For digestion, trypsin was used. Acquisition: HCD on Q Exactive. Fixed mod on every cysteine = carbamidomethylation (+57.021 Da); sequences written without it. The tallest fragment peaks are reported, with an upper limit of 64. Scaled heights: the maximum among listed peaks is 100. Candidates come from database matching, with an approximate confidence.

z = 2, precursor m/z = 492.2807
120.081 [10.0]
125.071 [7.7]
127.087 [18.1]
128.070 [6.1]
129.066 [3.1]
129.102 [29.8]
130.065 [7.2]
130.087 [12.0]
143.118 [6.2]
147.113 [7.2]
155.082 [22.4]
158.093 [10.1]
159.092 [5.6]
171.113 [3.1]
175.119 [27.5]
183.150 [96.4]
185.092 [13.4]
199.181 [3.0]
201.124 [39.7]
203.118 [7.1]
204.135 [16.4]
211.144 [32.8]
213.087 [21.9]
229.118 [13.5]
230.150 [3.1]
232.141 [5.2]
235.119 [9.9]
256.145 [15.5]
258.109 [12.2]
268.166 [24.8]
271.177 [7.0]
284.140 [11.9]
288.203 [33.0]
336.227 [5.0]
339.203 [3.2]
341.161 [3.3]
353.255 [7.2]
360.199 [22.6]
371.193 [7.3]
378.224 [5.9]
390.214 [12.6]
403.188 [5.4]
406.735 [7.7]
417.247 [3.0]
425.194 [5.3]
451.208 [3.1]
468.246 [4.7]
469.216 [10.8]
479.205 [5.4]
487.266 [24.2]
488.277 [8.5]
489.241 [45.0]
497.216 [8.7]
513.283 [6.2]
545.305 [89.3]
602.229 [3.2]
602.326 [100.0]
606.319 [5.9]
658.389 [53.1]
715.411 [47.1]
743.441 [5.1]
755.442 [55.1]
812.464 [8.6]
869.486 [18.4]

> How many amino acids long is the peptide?
The peptide is 9 residues long.

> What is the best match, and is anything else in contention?
1. VEPLGAELR - confident, 99%

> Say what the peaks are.
158.093 -> y1-NH3, 175.119 -> y1, 201.124 -> a2, 229.118 -> b2, 258.109 -> internal-GAE, 271.177 -> y2-NH3, 288.203 -> y2, 339.203 -> internal-PLGA, 371.193 -> internal-LGAE, 378.224 -> y7++, 417.247 -> y3, 468.246 -> internal-PLGAE, 545.305 -> y5, 658.389 -> y6, 755.442 -> y7
Likely co-fragmented peptide: LGPLLEQGR/2 at m/z 491.79, with 171.113 -> b2, 232.141 -> y2, 268.166 -> b3, 360.199 -> y3, 489.241 -> y4, 602.326 -> y5, 715.411 -> y6, 812.464 -> y7, 869.486 -> y8